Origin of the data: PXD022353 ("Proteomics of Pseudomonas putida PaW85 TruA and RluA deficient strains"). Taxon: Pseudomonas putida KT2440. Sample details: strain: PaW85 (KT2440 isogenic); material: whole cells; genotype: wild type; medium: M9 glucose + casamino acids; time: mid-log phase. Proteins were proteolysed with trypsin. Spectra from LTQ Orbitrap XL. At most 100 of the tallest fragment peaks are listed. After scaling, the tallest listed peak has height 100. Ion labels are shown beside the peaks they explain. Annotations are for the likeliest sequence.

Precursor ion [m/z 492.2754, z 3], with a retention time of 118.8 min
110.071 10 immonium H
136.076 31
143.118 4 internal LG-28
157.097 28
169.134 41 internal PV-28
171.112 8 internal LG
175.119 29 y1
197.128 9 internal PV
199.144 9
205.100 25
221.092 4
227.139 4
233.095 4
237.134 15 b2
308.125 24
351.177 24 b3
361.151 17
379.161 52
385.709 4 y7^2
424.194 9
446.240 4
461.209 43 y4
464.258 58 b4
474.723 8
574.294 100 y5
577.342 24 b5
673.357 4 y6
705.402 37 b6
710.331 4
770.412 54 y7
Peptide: VHNILQPVLGNDR
Reliability: 0.99
Next best: none
Explained intensity: 67% | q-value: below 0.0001 | Source protein: Flagellar M-ring protein (fliF, Q88ET4) | Residues whose order the peaks leave open: V1-H2, G10-D12